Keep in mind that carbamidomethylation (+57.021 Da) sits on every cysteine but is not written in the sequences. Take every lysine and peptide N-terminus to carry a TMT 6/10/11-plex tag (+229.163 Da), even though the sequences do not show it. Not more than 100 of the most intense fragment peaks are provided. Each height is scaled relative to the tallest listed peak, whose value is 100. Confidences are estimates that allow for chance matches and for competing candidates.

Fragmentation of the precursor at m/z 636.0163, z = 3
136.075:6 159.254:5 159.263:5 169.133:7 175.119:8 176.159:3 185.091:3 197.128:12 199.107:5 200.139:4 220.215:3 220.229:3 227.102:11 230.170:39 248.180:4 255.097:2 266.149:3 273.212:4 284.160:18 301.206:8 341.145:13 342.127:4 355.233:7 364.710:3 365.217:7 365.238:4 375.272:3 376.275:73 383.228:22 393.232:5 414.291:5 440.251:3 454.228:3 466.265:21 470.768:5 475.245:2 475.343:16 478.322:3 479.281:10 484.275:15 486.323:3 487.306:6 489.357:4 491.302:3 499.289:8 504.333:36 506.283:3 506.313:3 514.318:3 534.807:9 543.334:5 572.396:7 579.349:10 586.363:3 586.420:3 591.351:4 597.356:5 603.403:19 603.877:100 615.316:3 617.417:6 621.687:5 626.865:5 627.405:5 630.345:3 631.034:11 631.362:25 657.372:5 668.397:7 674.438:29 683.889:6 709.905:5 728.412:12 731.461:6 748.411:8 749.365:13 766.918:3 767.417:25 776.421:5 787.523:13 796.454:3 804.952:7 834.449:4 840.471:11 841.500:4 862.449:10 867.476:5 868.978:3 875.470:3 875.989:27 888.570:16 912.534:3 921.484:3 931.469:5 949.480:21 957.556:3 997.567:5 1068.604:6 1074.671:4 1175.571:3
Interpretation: FEEGGLSPENIQK, 99%
Modified residues: only the fixed ones
Calculated monoisotopic mass: 1905.0249 Da
Error: +1.1 ppm
Bonds covered: 8 of 12
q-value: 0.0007
Protein match: Elongation factor G (fusA, A0A6P1ZPD8)
Location: 226-238
Protein's organism: Oceanidesulfovibrio marinus
Precursor neutral mass: 1905.027 Da
Peaks accounted for:
- 376.275: y1 +K
- 504.333: y2 +Q
- 617.417: y3 +I
- 731.461: y4 +N
- 957.556: y6 +PE
- 479.281: y6^2
- 506.283: b2 +FE
- 749.365: b5 +EGG
- 862.449: b6 +L
- 949.480: b7 +S
- 1175.571: b9 +PE
- 486.323: y2-H2O
- 487.306: y2-NH3
- 470.768: y6-NH3^2
- 931.469: b7-H2O
- 834.449: a6
- 921.484: a7
- 630.345: prec-NH3^3
- 341.145: int. PEN
- 454.228: int. PENI
- 230.170: intact tag

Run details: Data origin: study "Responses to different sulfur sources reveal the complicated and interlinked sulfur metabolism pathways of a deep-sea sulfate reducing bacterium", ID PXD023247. The sample analysed here came from Oceanidesulfovibrio marinus. Sample conditions: run type: fraction series; strain: CS1; material: cells. Enzyme used for proteolysis: trypsin. Instrument and fragmentation method: Q Exactive Plus, HCD.